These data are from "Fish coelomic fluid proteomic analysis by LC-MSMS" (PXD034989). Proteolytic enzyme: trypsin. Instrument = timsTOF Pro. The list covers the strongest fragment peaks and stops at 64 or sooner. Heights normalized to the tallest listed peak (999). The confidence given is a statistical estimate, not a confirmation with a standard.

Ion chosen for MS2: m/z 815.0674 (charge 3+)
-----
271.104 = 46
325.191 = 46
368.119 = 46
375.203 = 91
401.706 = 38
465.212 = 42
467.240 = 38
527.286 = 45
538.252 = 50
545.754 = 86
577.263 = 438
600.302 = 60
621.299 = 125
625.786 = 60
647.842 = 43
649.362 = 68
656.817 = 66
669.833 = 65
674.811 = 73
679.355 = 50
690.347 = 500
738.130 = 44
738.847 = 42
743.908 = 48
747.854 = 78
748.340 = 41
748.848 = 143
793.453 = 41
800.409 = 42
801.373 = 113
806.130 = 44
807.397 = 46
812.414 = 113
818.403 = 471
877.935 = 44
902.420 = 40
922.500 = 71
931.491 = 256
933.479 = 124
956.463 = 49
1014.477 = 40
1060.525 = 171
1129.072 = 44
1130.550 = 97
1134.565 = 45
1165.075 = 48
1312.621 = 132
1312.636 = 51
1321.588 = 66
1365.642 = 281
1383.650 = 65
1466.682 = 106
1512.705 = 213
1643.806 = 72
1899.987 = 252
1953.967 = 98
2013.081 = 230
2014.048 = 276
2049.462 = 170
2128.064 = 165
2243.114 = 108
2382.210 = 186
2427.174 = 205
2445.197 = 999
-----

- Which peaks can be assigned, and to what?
  y3 375.20 | y5 577.26 | b12++ 621.30 | b13++ 656.82 | y6 690.35 | b15-H2O++ 747.85 | b15-NH3++ 748.34 | y7-NH3 801.37 | y7 818.40 | y8 931.49 | b9 956.46 | y9 1060.53 | y21++ 1165.08 | b13 1312.62 | b14-H2O 1365.64 | b14 1383.65 | b15 1512.71 | b19 1953.97 | y18 2014.05 | y19 2128.06

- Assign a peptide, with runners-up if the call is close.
  GGSNNYLHIGIDAAELQISDPMK
ID confidence: 0.99

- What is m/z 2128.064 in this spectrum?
  The signal at m/z 2128.064 corresponds to y19, namely the last 19 residues (NYLHIGIDAAELQISDPMK), charge 1+.

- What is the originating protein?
  Complement component c3a, duplicate 6 (A0A8C2AG39, Cyprinus carpio), residues 447 to 469 (shared; other genes: 5).